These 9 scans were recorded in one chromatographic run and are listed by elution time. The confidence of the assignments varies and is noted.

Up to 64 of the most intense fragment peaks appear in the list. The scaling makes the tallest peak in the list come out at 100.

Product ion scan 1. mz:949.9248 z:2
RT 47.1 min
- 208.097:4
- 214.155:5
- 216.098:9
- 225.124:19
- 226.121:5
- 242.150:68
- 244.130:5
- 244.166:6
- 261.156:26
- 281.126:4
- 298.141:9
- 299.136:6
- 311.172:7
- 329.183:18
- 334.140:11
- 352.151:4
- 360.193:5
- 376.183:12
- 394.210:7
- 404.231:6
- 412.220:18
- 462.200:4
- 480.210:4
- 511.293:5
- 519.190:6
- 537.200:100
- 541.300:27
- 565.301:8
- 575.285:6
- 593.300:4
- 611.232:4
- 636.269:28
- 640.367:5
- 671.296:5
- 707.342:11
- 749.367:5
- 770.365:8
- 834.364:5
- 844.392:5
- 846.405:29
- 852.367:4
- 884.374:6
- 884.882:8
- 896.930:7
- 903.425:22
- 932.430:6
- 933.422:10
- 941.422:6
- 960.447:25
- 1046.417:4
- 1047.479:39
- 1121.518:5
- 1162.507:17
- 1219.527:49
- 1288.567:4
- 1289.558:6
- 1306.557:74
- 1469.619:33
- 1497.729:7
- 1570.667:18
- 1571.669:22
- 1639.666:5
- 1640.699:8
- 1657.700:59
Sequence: IQSTYSGDSGGPLVC[+58.0055]N[+0.9840]NK
ID confidence: 0.85
Runners-up: something unlisted 0.15
Peak annotations: 537.200: y4+; 1306.557: y13+; 242.150: b2+; 1657.700: y16+; 1219.527: y12+; 1047.479: y10+; 1469.619: y14+; 846.405: y7+; 636.269: y5+; 261.156: y2+; 960.447: y9+; 1571.669: y15+ isotope; 903.425: y8+; 225.124: b2-NH3+; 1570.667: y15+; 412.220: b4-H2O+; 329.183: b3+; 1162.507: y11+; 376.183: y3+; 334.140: internal STY-H2O; 216.098: internal QS; 884.882: y17-H2O++ isotope; 565.301: a5+; 311.172: b3-H2O+; 299.136: internal SGGP; 575.285: b5-H2O+; 884.374: y17-H2O++; 519.190: y4-H2O+; 941.422: p-NH3++; 214.155: a2+; 244.130: y2-NH3+; 834.364: b8-H2O+; 593.300: b5+; 352.151: internal STY; 852.367: b8+; 480.210: internal QSTY

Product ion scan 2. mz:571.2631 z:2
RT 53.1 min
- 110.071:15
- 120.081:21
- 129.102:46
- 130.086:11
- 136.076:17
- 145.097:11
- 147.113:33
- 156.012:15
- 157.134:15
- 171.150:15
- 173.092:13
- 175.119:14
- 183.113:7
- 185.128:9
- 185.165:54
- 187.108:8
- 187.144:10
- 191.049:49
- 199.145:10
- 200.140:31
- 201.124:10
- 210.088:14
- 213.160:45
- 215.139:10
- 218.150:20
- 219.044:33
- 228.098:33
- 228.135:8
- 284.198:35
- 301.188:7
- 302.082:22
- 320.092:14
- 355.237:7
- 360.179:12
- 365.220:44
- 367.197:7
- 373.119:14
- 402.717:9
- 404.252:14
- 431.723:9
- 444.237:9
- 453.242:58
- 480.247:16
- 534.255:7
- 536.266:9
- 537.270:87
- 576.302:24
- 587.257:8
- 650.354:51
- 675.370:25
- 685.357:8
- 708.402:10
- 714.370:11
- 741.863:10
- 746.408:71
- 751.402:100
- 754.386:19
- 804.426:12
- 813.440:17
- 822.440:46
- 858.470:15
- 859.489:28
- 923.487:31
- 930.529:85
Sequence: GC[+58.0055]TATLGN[+0.9840]FAK
ID confidence: 0.90
Peak annotations: 751.402: y7+; 537.270: y5+; 453.242: y9-H2O++; 650.354: y6+; 191.049: a2+; 822.440: y8+; 129.102: y1-H2O+; 365.220: y3+; 147.113: y1+; 219.044: b2+; 923.487: y9+; 200.140: y2-H2O+; 302.082: b3-H2O+; 120.081: immonium F; 218.150: y2+; 480.247: y4+; 373.119: b4-H2O+; 320.092: b3+; 173.092: internal TA; 804.426: y8-H2O+; 145.097: internal TA-CO; 130.086: y1-NH3+; 187.144: internal TL-CO; 201.124: y2-NH3+; 215.139: internal TL; 402.717: y8-H2O++; 587.257: b6-H2O+; 367.197: y7-H2O++

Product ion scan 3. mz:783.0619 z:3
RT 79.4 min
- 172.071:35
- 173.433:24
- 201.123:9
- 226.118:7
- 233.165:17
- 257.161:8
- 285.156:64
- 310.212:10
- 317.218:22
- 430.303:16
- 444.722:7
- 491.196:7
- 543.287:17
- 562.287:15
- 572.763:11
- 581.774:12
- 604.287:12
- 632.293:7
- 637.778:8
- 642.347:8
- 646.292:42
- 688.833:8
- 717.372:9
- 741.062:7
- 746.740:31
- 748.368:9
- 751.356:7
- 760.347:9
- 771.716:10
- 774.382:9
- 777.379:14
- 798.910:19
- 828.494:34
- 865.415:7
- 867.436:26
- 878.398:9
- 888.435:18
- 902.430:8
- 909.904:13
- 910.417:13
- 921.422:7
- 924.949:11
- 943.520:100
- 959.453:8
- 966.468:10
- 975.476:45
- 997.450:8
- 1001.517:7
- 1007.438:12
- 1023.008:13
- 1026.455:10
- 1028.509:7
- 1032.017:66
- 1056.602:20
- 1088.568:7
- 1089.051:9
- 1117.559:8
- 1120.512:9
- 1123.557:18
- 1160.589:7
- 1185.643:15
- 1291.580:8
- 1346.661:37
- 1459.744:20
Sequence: NGLLTDHHIC[+58.0055]EIN[+0.9840]GQNVIGLK
ID confidence: 0.90
Peak annotations: 943.520: y9+; 1032.017: y18++; 285.156: b3+; 975.476: y17++; 646.292: b11++; 1346.661: y12+; 172.071: b2+; 828.494: y8+; 867.436: y15++; 317.218: y3+; 1459.744: y13+; 1056.602: y10+; 798.910: y14++; 888.435: b8+; 430.303: y4+; 1185.643: y11+; 777.379: p-NH3+++; 1023.008: y18-H2O++; 909.904: b16++; 910.417: b16++ isotope; 581.774: b10++; 572.763: b10-H2O++; 924.949: y16++; 966.468: y17-H2O++; 760.347: b13++; 637.778: b11-NH3++; 1291.580: b11+; 257.161: a3+; 959.453: b17++; 444.722: b8++; 491.196: internal TDHH; 1001.517: b9+; 1088.568: y19++

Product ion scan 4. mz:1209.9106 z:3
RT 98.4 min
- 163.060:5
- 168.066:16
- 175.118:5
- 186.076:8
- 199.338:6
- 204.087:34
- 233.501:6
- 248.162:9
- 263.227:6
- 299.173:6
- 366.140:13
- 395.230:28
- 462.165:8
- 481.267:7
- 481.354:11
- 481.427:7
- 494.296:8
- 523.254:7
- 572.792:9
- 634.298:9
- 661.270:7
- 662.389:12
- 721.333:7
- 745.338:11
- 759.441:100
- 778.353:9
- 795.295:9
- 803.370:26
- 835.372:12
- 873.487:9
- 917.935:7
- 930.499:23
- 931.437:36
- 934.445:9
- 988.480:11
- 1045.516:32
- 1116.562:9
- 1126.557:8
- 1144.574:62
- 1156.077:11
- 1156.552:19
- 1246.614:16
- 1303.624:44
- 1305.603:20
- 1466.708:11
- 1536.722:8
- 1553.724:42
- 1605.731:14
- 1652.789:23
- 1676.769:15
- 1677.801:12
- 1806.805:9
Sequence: SAFRGDSGGPLVC[+58.0055]SNVAQGIVSYGSNN[+0.9840]GNPPAVFTK via the M+1 peak
ID confidence: 0.50
Runners-up: SAFRGDSGGPLVC[+58.0055]SNVAQGIVSYGSN[+0.9840]NGNPPAVFTK via the M+1 peak 0.35
Peak annotations (top candidate): 759.441: y7+; 1144.574: b12+; 1303.624: y13+; 1553.724: y15+; 931.437: b19++; 1045.516: b11+; 395.230: y3+; 803.370: b16++; 930.499: y9+; 1652.789: y16+; 1305.603: b13+; 1246.614: y12+; 1676.769: b17+; 1605.731: b16+; 662.389: y6+; 835.372: b9+; 745.338: b15-NH3++; 1466.708: y14+; 634.298: b6+; 873.487: y8+; 778.353: b8+; 572.792: b12++; 248.162: y2+; 1126.557: b12-H2O+; 494.296: y4+; 1536.722: y15-NH3+; 462.165: internal VC[+58.0055]SN; 523.254: b11++; 721.333: b7+; 299.173: internal VAQ

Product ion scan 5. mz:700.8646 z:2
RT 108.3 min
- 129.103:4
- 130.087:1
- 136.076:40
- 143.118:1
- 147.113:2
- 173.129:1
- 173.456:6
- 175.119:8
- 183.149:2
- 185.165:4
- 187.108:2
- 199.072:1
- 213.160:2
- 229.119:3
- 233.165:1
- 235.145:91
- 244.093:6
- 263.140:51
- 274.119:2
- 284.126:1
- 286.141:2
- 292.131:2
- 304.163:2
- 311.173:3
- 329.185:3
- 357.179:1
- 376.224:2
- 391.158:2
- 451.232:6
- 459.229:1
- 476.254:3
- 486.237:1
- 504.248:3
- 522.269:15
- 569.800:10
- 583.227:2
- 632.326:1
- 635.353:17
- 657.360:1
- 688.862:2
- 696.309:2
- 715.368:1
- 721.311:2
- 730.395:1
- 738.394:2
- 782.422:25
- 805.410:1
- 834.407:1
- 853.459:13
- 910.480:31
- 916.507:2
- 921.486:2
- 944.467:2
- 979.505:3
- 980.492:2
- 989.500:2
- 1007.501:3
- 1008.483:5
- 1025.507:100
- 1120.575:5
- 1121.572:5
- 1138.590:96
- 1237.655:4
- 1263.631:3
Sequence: none found

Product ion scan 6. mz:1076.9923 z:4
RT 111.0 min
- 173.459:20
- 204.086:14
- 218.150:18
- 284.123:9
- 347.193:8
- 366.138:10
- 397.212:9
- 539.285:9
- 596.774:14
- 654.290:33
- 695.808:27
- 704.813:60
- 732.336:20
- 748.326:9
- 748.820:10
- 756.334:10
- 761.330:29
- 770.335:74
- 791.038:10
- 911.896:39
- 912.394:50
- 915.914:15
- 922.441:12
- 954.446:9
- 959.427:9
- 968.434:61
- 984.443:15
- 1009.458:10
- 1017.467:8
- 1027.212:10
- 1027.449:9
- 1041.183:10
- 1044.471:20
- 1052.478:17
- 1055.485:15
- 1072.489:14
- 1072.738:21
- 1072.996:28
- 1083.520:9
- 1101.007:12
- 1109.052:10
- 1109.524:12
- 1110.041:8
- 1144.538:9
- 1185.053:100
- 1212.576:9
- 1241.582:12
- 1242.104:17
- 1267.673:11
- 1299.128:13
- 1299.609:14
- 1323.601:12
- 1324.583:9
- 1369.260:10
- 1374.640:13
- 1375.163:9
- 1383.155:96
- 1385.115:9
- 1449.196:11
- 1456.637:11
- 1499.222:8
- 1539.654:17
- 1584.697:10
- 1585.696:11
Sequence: KAHC[+58.0055]LSEVEHDTMPADLPAIAADFVEDQEVC[+58.0055]KNYAEAK via the M+1 peak
ID confidence: 0.90
Peak annotations: 1185.053: y21++; 1383.155: y25++; 770.335: b13++; 968.434: b17++; 704.813: b12++; 912.394: b16++ isotope; 911.896: b16++; 654.290: b11++; 761.330: b13-H2O++; 1072.996: p-NH3++++ 2nd isotope; 695.808: b12-H2O++; 1072.738: p-NH3++++ isotope; 1044.471: y18++; 218.150: y2+; 1539.654: b13+; 1242.104: y22++ isotope; 1052.478: b19++; 984.443: y8+; 1055.485: b9+; 915.914: y15++; 596.774: b10++; 1072.489: p-NH3++++; 1299.609: y23++ isotope; 1299.128: y23++; 1374.640: y25-NH3++; 1241.582: y22++; 922.441: y25+++; 1323.601: y11-NH3+; 1101.007: y19++; 1585.696: y13+ isotope; 1584.697: y13+; 397.212: internal PADL; 1375.163: y25-NH3++ isotope; 1212.576: y10+; 284.123: internal PAD; 539.285: internal PAIAAD; 1083.520: y9+; 1324.583: y11-NH3+ isotope; 1144.538: b21++; 959.427: b17-H2O++; 347.193: y3+

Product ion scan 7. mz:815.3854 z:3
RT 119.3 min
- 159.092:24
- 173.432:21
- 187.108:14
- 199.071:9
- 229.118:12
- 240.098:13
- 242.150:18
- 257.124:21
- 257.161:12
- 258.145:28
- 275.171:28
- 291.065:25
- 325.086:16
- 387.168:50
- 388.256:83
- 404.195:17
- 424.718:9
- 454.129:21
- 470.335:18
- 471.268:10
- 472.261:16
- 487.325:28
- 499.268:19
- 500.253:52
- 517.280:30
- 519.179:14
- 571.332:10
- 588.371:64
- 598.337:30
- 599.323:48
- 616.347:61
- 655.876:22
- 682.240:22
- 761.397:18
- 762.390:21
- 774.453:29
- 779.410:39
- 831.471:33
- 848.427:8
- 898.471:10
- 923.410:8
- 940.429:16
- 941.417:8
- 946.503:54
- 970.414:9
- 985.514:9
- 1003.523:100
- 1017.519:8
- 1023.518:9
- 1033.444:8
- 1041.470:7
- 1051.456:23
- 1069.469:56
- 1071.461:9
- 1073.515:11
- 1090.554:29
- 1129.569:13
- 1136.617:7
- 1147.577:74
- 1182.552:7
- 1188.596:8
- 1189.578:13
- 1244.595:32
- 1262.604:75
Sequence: QQFLVYC[+58.0055]EIDGSGN[+0.9840]GWTVLQK
ID confidence: 0.90
Peak annotations: 1003.523: y9+; 388.256: y3+; 1262.604: y12+; 1147.577: y11+; 588.371: y5+; 616.347: b5+; 1069.469: b8+; 946.503: y8+; 500.253: b4-NH3+; 387.168: b3-NH3+; 599.323: b5-NH3+; 779.410: b6+; 831.471: y7+; 1244.595: y12-H2O+; 598.337: b5-H2O+; 517.280: b4+; 1090.554: y10+; 774.453: y6+; 275.171: y2+; 258.145: y2-NH3+; 487.325: y4+; 291.065: internal C[+58.0055]E; 159.092: immonium W; 1051.456: b8-H2O+; 257.124: b2+; 762.390: b6-NH3+; 454.129: internal YC[+58.0055]E; 499.268: b4-H2O+; 761.397: b6-H2O+; 242.150: internal LQ; 404.195: b3+; 940.429: b7+; 325.086: internal YC[+58.0055]; 519.179: internal C[+58.0055]EID; 1129.569: y11-H2O+; 240.098: b2-NH3+; 229.118: internal ID; 257.161: y2-H2O+; 985.514: y9-H2O+; 941.417: b7+ isotope; 1182.552: b9+; 1041.470: a8+

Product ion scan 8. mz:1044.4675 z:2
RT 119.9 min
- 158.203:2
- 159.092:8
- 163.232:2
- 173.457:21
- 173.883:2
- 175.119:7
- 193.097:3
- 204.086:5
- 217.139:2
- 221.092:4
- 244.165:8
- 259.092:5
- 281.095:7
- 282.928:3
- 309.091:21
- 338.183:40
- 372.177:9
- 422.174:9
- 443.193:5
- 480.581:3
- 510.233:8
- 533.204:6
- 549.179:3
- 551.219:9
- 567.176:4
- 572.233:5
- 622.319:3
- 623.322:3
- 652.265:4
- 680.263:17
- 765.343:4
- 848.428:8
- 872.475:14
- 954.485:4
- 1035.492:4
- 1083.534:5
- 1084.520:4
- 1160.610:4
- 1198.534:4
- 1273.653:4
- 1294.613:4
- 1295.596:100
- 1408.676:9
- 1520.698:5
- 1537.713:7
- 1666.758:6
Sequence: C[+58.0055]FIEEIPDETMVIGN[+0.9840]YR
ID confidence: 0.90
Peak annotations: 1295.596: y11+; 338.183: y2+; 309.091: b2+; 680.263: b5+; 551.219: b4+; 372.177: internal IEE; 422.174: b3+; 1408.676: y12+; 510.233: y4+; 1537.713: y13+; 281.095: a2+; 175.119: y1+; 1666.758: y14+; 533.204: b4-H2O+; 259.092: internal EE; 1520.698: y13-NH3+; 1083.534: y9+; 652.265: a5+; 1084.520: y9+ isotope; 1198.534: y10+; 954.485: y8+; 623.322: y5+

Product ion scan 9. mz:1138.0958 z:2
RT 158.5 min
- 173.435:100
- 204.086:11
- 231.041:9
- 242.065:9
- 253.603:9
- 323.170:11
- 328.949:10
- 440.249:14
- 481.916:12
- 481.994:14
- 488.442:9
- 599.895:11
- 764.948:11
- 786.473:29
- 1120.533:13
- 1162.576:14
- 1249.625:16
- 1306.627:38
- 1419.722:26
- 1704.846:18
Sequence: ASVTVLGDILGSAMQN[Deamidated]TQDLLK
ID confidence: 0.35
Runners-up: ASVTVLGDILGSAMQNTQ[Deamidated]DLLK 0.10; ASVTVLGDILGSAMQ[Deamidated]NTQDLLK 0.10; something unlisted 0.45
The doubt is over which residue is modified.
Peak annotations (top candidate): 1306.627: y12+; 1419.722: y13+; 1704.846: y16+; 1249.625: y11+; 1162.576: y10+; 440.249: b5-H2O+

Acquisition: Source species: Mus musculus. Sample conditions: material: placental extracellular vesicles; time: embryonic day 10.5; extract: size exclusion chromatography EVs, gel band. The protease used was trypsin. Instrument = Orbitrap Fusion.